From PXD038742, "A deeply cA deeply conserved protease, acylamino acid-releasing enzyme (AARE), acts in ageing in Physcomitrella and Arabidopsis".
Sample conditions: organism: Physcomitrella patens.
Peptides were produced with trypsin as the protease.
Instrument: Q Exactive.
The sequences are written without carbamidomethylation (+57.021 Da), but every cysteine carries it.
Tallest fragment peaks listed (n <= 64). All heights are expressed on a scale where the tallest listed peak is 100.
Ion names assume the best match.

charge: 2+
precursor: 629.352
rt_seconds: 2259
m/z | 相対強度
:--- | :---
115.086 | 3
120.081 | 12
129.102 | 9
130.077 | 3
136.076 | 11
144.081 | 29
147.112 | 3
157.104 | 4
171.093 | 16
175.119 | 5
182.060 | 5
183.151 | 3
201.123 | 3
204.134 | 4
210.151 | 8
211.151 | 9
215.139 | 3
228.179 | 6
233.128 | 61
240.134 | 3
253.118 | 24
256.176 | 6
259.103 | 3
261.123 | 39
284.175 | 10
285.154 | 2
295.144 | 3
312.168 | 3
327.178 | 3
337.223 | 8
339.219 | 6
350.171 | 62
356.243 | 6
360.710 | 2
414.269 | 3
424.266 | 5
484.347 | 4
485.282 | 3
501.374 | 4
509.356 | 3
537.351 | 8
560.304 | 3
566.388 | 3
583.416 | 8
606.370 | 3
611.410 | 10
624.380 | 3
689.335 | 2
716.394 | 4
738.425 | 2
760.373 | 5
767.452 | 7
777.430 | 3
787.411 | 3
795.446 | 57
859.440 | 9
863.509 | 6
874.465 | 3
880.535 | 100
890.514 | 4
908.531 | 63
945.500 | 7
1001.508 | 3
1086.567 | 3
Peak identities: 136.076 Imm-Y; 228.179 a2; 253.118 y2; 256.176 b2; 259.103 int. SNG; 285.154 int. NGL; 350.171 y3; 360.710 b7-H2O²⁺; 424.266 b4; 509.356 a5; 537.351 b5; 606.370 b6-H2O; 624.380 b6; 738.425 b7; 767.452 a8; 777.430 b8-H2O; 795.446 b8; 880.535 a9; 890.514 b9-H2O; 908.531 b9
Assignment: RVPAISNGLPYA
Probability: 99%
PTMs: none
Formula: C57H92N16O16
Bond coverage: 8 of 11
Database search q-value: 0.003
Measured neutral mass: 1256.689 Da
Stretches of unproven order: R1-V2, P3-A4, Y11-A12